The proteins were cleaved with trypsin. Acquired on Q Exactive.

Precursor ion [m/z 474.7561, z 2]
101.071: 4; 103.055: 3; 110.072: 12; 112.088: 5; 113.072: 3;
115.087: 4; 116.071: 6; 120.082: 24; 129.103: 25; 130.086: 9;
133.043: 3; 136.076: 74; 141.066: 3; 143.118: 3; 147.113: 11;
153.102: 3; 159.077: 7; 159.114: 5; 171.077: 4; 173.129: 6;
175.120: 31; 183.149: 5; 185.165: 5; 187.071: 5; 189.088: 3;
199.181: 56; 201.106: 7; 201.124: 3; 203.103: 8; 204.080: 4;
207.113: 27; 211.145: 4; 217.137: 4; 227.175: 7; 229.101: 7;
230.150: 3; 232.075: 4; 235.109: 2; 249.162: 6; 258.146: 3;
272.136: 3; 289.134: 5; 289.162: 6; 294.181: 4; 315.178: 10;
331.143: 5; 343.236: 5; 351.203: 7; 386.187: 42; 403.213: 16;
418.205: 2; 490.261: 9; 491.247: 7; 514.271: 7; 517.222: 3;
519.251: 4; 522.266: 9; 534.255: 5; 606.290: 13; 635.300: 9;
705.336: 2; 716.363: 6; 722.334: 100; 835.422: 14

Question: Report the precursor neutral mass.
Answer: The calculation (m/z − 1.00728) × 2 returns 947.498 Da.

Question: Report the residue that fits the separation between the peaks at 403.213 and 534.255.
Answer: Difference 131.042, in line with methionine (M) (residue mass 131.040).

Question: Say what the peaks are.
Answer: 175.120 -> y1 +R, 403.213 -> y3 +PM, 534.255 -> y4 +M, 635.300 -> y5 +T, 722.334 -> y6 +S, 835.422 -> y7 +I, 227.175 -> b2 +II, 289.134 -> y2-17, 386.187 -> y3-17, 517.222 -> y4-17, 199.181 -> a2, 171.077 -> int(ST-18), 173.129 -> int(IS-28), 189.088 -> int(ST), 201.106 -> int(MP-28), 201.124 -> int(IS), 229.101 -> int(MP), 112.088 -> imm R-17

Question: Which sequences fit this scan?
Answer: IISTMPMR
Confidence in the match: confident, 99%
Other possibilities: none close